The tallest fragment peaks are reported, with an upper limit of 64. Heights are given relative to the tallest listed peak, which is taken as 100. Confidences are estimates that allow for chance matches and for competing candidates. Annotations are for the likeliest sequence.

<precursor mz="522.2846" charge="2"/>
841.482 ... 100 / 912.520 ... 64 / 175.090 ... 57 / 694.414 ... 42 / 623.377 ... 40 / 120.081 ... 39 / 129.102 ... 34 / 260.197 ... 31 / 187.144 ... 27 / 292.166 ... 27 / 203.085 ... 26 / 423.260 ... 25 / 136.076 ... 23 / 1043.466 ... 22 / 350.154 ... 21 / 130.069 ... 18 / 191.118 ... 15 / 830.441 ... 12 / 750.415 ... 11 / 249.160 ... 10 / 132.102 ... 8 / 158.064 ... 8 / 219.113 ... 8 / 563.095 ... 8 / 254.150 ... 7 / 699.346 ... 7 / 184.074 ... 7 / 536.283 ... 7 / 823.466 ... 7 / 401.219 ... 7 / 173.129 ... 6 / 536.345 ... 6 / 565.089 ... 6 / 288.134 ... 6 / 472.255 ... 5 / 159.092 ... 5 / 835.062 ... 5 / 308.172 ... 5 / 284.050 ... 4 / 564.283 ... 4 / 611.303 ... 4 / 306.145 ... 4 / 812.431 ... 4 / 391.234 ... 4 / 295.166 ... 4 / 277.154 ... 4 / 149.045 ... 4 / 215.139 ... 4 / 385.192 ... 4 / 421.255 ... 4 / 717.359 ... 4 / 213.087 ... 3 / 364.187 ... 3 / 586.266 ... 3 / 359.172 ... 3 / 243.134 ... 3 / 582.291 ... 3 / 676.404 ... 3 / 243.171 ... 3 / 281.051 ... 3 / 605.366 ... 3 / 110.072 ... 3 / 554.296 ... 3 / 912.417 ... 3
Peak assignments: 120.08 -> Imm-F, 132.10 -> y1, 136.08 -> Imm-Y, 175.09 -> a2, 191.12 -> AF-CO internal, 203.09 -> b2, 219.11 -> AF internal, 243.17 -> y2-NH3, 249.16 -> IY-CO internal, 260.20 -> y2, 277.15 -> IY internal, 288.13 -> FAS-H2O internal, 292.17 -> YK internal, 306.15 -> FAS internal, 350.15 -> b3, 364.19 -> SIY internal, 423.26 -> y3, 536.35 -> y4, 605.37 -> y5-H2O, 623.38 -> y5, 676.40 -> y6-H2O, 694.41 -> y6, 823.47 -> y7-H2O, 841.48 -> y7, 912.52 -> y8
Peptide call: MAFASIYKL
Match probability: 99%
Mods: none
Chemical formula: C50H78N10O12S
Calculated monoisotopic mass: 1042.5521 Da
Protein's organism: Homo sapiens
Neutral mass: 1042.555 Da
Stretches of unproven order: none

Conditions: organism=Homo sapiens. Experimental condition: material: primary tumor tissue (rectum); clinical group: rectum adenocarcinoma; extract: HLA class I peptides (W6/32 immunoprecipitation). Was there a digestion step? No, the peptides were measured without protease treatment. Acquisition instrument: Orbitrap Ascend.